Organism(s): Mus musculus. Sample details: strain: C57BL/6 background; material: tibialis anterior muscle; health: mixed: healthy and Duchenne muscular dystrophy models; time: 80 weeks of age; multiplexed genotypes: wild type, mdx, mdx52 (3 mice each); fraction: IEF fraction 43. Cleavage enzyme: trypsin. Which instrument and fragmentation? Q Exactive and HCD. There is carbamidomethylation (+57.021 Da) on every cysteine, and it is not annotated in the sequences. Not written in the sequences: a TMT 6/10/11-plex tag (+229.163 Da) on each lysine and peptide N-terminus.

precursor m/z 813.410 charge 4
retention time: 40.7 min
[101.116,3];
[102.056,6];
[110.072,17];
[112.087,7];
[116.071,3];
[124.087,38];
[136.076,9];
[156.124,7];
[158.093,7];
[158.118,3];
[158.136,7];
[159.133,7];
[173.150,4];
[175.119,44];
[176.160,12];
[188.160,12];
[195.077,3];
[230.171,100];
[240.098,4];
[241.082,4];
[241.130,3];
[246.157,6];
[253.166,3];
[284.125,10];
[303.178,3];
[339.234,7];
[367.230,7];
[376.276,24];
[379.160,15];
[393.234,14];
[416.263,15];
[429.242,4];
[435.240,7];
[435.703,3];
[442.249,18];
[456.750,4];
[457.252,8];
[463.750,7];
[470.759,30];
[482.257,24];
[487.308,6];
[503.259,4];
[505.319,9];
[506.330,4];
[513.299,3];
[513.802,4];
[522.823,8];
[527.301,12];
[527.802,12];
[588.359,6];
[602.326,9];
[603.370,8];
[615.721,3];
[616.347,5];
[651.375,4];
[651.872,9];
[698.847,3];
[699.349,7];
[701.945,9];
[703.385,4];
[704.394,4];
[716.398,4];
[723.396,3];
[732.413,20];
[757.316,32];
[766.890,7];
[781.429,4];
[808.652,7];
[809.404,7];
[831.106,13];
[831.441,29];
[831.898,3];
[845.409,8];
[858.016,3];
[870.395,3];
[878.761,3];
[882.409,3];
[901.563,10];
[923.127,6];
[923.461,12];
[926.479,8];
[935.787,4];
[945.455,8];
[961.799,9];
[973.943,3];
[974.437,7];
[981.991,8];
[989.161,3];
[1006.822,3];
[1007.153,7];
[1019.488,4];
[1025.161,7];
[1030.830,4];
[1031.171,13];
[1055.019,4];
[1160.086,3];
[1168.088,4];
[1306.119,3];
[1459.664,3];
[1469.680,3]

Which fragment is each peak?
y1 = 175.119; y2 = 303.178; y3 = 416.263; y5 = 616.347; y6++ = 487.308; y7++ = 522.823; b1 = 367.230; b2 = 482.257; b4 = 757.316; b4++ = 379.160; b5 = 870.395; b5++ = 435.703; b9++ = 698.847; b13++ = 973.943; y1-NH3 = 158.093; a1 = 339.234; imm. E = 102.056; imm. H = 110.072; imm. R-NH3 = 112.087; imm. Y = 136.076; cleaved tag = 230.171

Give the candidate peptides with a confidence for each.
HDCDLLREQYEEEMEAKAELQR, probability 90%

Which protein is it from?
Myosin-6 (Myh6, Q02566), residues 1340 to 1361.

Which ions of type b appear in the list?
b1, b2, b4, b5, b9 and b13.

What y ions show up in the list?
y1, y2, y3, y5, y6 and y7.